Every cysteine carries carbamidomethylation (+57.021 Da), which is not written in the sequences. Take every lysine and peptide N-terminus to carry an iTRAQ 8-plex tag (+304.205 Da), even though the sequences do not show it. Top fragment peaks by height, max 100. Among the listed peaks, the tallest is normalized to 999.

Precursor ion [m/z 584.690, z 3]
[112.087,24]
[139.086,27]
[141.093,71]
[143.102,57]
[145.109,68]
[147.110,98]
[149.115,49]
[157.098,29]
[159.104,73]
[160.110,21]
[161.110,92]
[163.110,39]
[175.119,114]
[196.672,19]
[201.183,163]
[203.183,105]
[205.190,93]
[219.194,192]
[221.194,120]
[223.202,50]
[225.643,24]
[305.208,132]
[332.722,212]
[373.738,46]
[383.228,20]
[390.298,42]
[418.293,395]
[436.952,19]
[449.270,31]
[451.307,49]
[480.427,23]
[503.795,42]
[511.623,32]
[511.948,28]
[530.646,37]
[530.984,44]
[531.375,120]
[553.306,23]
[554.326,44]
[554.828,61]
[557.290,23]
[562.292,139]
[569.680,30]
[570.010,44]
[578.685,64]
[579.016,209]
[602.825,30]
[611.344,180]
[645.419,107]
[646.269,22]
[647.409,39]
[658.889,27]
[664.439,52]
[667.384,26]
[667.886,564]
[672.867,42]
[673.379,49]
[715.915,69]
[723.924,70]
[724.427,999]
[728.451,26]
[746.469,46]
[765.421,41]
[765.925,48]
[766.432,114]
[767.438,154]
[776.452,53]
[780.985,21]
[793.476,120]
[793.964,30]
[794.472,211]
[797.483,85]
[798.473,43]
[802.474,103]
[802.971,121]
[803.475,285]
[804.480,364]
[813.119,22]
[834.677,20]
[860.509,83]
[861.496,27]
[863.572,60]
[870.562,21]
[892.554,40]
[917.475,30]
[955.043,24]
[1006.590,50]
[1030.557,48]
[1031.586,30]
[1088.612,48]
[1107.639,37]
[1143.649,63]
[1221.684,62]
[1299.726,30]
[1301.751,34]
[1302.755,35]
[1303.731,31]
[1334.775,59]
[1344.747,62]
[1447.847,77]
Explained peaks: 667.886 [y9++] | 418.293 [b1] | 332.722 [y3++] | 579.016 [parent-NH3+++] | 611.344 [y8++] | 531.375 [b2] | 793.476 [y4] | 175.119 [y1] | 645.419 [b3] | 860.509 [b5] | 578.685 [parent-H2O+++] | 1221.684 [y8] | 554.828 [y7++ isotope] | 1334.775 [y9] | 776.452 [y4-NH3] | 664.439 [y3] | 1006.590 [y6] | 1088.612 [b7] | 746.469 [b4] | 554.326 [y7++] | 503.795 [y6++] | 390.298 [a1] | 892.554 [y5] | 647.409 [y3-NH3] | 1107.639 [y7] | 602.825 [y8-NH3++] | 658.889 [y9-H2O++] | 728.451 [b4-H2O] | 112.087 [imm(R-NH3)]
Candidate peptides:
#1 ILNTNVEGKR | near certain
Calculated monoisotopic mass: 1751.0515 Da
Intensity explained: 34%
Backbone bonds with an ion: 8 of 9
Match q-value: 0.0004
Observed mass: 1751.048 Da

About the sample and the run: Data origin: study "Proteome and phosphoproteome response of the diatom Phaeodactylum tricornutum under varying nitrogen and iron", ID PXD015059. Taxon: Phaeodactylum tricornutum. For digestion, trypsin was used. Tandem mass spectra were obtained on LTQ Orbitrap Velos.